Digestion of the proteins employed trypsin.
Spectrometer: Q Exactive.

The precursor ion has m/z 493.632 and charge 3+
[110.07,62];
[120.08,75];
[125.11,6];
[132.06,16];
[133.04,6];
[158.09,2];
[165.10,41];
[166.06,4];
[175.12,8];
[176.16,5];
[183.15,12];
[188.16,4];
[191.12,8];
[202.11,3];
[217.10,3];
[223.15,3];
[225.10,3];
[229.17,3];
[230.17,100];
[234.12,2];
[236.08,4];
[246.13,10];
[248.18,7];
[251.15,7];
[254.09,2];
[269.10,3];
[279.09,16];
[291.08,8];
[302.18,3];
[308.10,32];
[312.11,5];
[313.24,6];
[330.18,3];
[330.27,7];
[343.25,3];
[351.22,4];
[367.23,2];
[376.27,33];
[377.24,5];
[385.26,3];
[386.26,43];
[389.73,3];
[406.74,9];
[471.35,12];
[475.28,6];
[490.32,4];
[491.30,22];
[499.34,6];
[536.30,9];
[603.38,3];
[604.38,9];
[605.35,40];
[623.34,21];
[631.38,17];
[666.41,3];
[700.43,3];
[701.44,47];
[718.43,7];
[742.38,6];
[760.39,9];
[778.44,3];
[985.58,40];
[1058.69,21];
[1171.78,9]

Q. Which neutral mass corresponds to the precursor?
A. The value is 1477.874 Da, the product of (m/z − 1.00728) and 3.

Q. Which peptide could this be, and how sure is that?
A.
* FC[Carbamidomethyl]IK[TMT6plex]PIDK[TMT6plex], 0.99

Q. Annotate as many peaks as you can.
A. immonium F (120.08), immonium C(cam) (133.04), cleaved tag (230.17), b2+ (308.10), y4++ (351.22), y1+ (376.27), b4++ (389.73), y2+ (491.30), y3+ (604.38), internal C[Carbamidomethyl]IK[TMT6plex] (631.38), y7++ (666.41), y4+ (701.44), b4+ (778.44), y5+ (1058.69), y6+ (1171.78)

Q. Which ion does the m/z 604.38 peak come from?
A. m/z 604.38 is assigned as y3+, that is, the last 3 residues (IDK), charge 1+.

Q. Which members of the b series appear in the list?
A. b2 and b4.

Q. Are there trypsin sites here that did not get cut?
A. Count: 0.